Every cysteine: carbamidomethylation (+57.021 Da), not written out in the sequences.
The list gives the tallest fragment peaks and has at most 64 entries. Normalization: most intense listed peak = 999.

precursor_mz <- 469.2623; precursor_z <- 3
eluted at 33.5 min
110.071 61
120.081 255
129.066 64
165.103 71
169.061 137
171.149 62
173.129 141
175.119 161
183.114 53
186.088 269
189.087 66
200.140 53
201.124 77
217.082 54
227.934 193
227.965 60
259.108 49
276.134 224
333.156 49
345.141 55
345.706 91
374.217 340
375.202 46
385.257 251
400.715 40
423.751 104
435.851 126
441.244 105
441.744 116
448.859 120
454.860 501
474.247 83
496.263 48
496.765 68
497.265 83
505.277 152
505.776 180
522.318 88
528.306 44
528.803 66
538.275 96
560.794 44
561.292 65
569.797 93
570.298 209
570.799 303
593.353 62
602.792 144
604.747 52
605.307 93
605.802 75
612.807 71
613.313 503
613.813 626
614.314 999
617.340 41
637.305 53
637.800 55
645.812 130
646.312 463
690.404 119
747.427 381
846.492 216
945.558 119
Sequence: GQFQVVGPAHPLR
Confidence: 99%
Chemical formula: C64H100N20O16
Calculated monoisotopic mass: 1404.7626 Da
Precursor mass error: +1.7 ppm
Intensity explained: 29%
Bonds covered: 10 of 12
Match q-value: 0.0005
Neutral mass: 1404.765 Da
Stretches of unproven order: G1-Q2, P11-L12
Annotation:
110.071 61 = immonium H
120.081 255 = immonium F
129.066 64 = unassigned
165.103 71 = unassigned
169.061 137 = b2-NH3
171.149 62 = unassigned
173.129 141 = unassigned
175.119 161 = y1
183.114 53 = unassigned
186.088 269 = b2
189.087 66 = unassigned
200.140 53 = unassigned
201.124 77 = unassigned
217.082 54 = unassigned
227.934 193 = unassigned
227.965 60 = unassigned
259.108 49 = unassigned
276.134 224 = unassigned
333.156 49 = b3
345.141 55 = unassigned
345.706 91 = y6²⁺
374.217 340 = y7²⁺
375.202 46 = int FQV
385.257 251 = y3
400.715 40 = unassigned
423.751 104 = y8²⁺
435.851 126 = unassigned
441.244 105 = unassigned
441.744 116 = unassigned
448.859 120 = unassigned
454.860 501 = unassigned
474.247 83 = unassigned
496.263 48 = unassigned
496.765 68 = unassigned
497.265 83 = unassigned
505.277 152 = unassigned
505.776 180 = unassigned
522.318 88 = y4
528.306 44 = unassigned
528.803 66 = y10-NH3²⁺
538.275 96 = unassigned
560.794 44 = unassigned
561.292 65 = unassigned
569.797 93 = unassigned
570.298 209 = unassigned
570.799 303 = unassigned
593.353 62 = y5
602.792 144 = unassigned
604.747 52 = unassigned
605.307 93 = unassigned
605.802 75 = unassigned
612.807 71 = unassigned
613.313 503 = unassigned
613.813 626 = unassigned
614.314 999 = unassigned
617.340 41 = unassigned
637.305 53 = unassigned
637.800 55 = unassigned
645.812 130 = unassigned
646.312 463 = unassigned
690.404 119 = y6
747.427 381 = y7
846.492 216 = y8
945.558 119 = y9

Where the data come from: Species listed for the study: Mus musculus and Heterocephalus glaber. The peptides come from proteins digested with trypsin. Acquired on Orbitrap Exploris 480 with HCD.